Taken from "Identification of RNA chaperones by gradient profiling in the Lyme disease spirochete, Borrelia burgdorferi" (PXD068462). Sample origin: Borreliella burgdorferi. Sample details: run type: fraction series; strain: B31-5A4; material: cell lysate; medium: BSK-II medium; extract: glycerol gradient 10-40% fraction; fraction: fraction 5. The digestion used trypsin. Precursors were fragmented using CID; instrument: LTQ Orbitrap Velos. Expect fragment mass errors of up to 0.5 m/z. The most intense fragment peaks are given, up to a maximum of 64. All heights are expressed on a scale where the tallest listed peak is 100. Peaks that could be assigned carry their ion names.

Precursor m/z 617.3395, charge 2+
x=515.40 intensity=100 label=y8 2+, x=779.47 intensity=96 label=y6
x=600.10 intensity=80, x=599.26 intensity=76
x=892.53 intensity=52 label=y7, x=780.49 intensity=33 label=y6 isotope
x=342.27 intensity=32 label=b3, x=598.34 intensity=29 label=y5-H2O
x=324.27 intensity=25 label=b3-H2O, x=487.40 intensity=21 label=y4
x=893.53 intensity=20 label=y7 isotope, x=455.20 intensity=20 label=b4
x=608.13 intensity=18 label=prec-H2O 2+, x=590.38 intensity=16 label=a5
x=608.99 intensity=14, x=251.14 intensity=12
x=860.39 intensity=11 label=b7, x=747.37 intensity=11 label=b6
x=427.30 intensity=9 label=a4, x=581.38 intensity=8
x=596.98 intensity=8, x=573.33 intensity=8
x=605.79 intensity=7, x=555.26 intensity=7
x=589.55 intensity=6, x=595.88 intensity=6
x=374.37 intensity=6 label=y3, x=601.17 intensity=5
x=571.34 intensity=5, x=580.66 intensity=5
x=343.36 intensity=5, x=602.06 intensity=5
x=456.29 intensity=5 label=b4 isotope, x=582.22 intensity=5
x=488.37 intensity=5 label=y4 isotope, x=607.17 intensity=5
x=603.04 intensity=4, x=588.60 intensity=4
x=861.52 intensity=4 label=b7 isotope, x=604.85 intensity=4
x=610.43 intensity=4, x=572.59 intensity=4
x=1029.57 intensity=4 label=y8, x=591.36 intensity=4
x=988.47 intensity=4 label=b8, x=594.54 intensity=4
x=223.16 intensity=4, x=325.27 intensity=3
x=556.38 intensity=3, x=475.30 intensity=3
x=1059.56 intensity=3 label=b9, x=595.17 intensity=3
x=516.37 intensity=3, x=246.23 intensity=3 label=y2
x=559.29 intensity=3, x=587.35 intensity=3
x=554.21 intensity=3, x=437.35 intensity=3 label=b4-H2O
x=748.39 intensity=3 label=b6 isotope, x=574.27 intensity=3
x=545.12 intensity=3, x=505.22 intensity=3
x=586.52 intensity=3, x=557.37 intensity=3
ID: GFHIYEIKAR, very high
Mods: none | Theoretical neutral mass: 1232.6666 Da | Error: -1.7 ppm | Matched intensity: 61% | Protein: Enolase (eno, O51312) | Residues: 2-11 | Neutral mass: 1232.664 Da | Stretches of unproven order: G1-F2, Y5-E6